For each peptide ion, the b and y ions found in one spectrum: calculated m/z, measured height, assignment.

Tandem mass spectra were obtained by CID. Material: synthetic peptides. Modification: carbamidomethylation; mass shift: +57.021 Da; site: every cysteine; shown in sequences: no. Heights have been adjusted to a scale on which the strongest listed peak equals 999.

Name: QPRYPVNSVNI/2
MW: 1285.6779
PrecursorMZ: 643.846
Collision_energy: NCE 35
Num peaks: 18
246.145 922 y2
345.213 108 y3
382.220 61 b3
432.245 108 y4
471.743 123 b8(2+)
521.277 261 b9(2+)
531.291 61 y9(2+)
545.283 184 b4
546.288 277 y5
578.299 999 b10(2+)
579.817 92 y10(2+)
741.404 169 b6
742.409 353 y7
855.447 138 b7
905.473 77 y8
942.479 108 b8
1041.548 922 b9
1061.574 15 y9

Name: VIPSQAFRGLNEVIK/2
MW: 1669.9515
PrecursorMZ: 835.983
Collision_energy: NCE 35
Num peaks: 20
260.197 20 y2
359.265 20 y3
488.308 10 y4
592.333 10 b11(2+)
602.351 20 y5
656.854 80 b12(2+)
706.388 40 b13(2+)
729.907 999 y13(2+)
772.456 30 y7
786.449 40 y14(2+)
899.510 30 b8
928.557 10 y8
1069.615 30 b10
1075.626 20 y9
1146.663 20 y10
1183.658 20 b11
1312.701 80 b12
1411.769 90 b13
1458.806 70 y13
1524.853 60 b14

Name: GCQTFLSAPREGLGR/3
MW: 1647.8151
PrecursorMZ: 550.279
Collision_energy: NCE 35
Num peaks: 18
218.059 100 b2
346.118 40 b3
392.725 110 y7(2+)
428.243 230 y8(2+)
447.166 50 b4
471.759 290 y9(2+)
528.301 340 y10(2+)
531.289 110 y5
594.234 40 b5
601.836 160 y11(2+)
652.806 470 b12(2+)
687.390 30 y6
707.318 310 b6
709.348 20 b13(2+)
716.389 999 y13(2+)
794.350 40 b7
796.404 10 y14(2+)
865.387 20 b8

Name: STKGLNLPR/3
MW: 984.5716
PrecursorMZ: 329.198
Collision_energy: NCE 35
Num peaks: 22
136.589 70 y2(2+)
159.095 10 b3(2+)
175.119 150 y1
187.605 30 b4(2+)
189.087 70 b2
193.132 40 y3(2+)
244.147 140 b5(2+)
250.153 70 y4(2+)
272.172 999 y2
301.169 300 b6(2+)
306.695 100 y5(2+)
317.182 859 b3
335.206 100 y6(2+)
357.711 190 b7(2+)
374.203 30 b4
385.256 250 y3
399.253 420 y7(2+)
406.237 20 b8(2+)
449.777 210 y8(2+)
487.287 80 b5
499.299 40 y4
601.330 220 b6

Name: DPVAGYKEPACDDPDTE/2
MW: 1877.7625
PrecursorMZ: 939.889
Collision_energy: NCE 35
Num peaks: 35
312.155 80 b3
383.193 110 b4
440.214 90 b5
461.188 420 y4
576.215 120 y5
594.771 10 b11(2+)
603.277 330 b6
652.285 10 b12(2+)
691.242 60 y6
709.798 80 b13(2+)
720.285 10 y12(2+)
731.372 150 b7
748.796 40 y13(2+)
758.325 70 b14(2+)
784.315 170 y14(2+)
815.838 240 b15(2+)
833.849 120 y15(2+)
851.272 240 y7
860.415 639 b8
866.362 999 b16(2+)
882.375 130 y16(2+)
922.309 370 y8
957.468 30 b9
1019.362 719 y9
1028.505 260 b10
1148.405 270 y10
1188.535 210 b11
1276.500 230 y11
1303.562 290 b12
1418.589 879 b13
1439.563 110 y12
1496.585 360 y13
1515.642 20 b14
1567.622 200 y14
1630.669 40 b15

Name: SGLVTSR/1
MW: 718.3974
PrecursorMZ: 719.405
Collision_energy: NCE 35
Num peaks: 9
258.145 999 b3
262.151 226 y2
357.213 466 b4
363.199 240 y3
458.261 573 b5
462.267 306 y4
545.293 320 b6
575.351 280 y5
632.373 173 y6

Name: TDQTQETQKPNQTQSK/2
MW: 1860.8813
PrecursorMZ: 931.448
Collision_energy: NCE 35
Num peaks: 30
345.140 40 b3
362.203 20 y3
446.188 20 b4
463.251 80 y4
574.247 70 b5
591.310 20 y5
636.297 10 b11(2+)
700.326 40 b12(2+)
703.289 80 b6
705.353 30 y6
708.857 20 y12(2+)
750.850 30 b13(2+)
759.381 80 y13(2+)
802.405 999 y7
804.337 60 b7
814.879 260 b14(2+)
823.411 370 y14(2+)
858.395 50 b15(2+)
880.924 40 y15(2+)
1058.559 30 y9
1060.491 150 b9
1157.543 10 b10
1159.607 260 y10
1271.586 50 b11
1288.649 140 y11
1399.645 50 b12
1416.708 20 y12
1500.693 40 b13
1517.755 10 y13
1628.751 40 b14

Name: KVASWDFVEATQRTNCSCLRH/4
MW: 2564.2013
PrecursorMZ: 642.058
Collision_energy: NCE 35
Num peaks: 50
299.208 10 b3
386.240 20 b4
416.681 20 y6(2+)
417.711 30 b7(2+)
425.262 20 y3
444.540 20 y10(3+)
467.245 30 b8(2+)
473.703 20 y7(2+)
478.223 40 y11(3+)
501.902 100 y12(3+)
524.227 10 y8(2+)
531.766 40 b9(2+)
544.916 80 y13(3+)
567.285 30 b10(2+)
572.319 40 b5
577.939 50 y14(3+)
578.625 100 b15(3+)
585.293 60 y4
602.277 70 y9(2+)
617.809 30 b11(2+)
626.961 90 y15(3+)
631.969 40 b16(3+)
660.979 10 b17(3+)
665.304 20 y16(3+)
666.306 160 y10(2+)
672.325 50 y5
687.346 120 b6
716.830 400 y11(2+)
727.330 40 y17(3+)
752.018 10 b19(3+)
752.349 490 y12(2+)
756.341 60 y18(3+)
759.889 20 b13(2+)
780.020 260 y19(3+)
804.051 200 b20(3+)
810.412 40 b14(2+)
813.043 220 y20(3+)
816.870 999 y13(2+)
832.355 30 y6
834.414 270 b7
866.404 180 y14(2+)
867.434 90 b15(2+)
933.483 90 b8
939.939 40 y15(2+)
947.449 20 b16(2+)
990.965 10 b17(2+)
997.452 40 y16(2+)
1062.526 40 b9
1090.492 10 y17(2+)
1133.563 20 b10

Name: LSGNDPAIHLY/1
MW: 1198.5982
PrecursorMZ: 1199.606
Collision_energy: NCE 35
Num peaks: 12
432.224 170 y3
487.215 30 b5
545.308 40 y4
655.305 70 b7
713.398 819 y6
768.389 230 b8
828.425 20 y7
905.448 579 b9
942.468 20 y8
999.489 120 y9
1018.532 999 b10
1086.521 30 y10

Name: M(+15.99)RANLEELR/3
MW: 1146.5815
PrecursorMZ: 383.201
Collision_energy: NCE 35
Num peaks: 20
175.119 90 y1
209.126 50 y3(2+)
245.116 80 b4(2+)
273.648 70 y4(2+)
288.203 709 y2
301.658 390 b5(2+)
304.144 10 b2
330.190 210 y5(2+)
366.179 799 b6(2+)
375.181 170 b3
417.246 999 y3
422.730 40 y7(2+)
430.700 150 b7(2+)
487.242 40 b8(2+)
489.224 340 b4
500.780 30 y8(2+)
546.288 480 y4
602.308 180 b5
659.372 30 y5
731.350 20 b6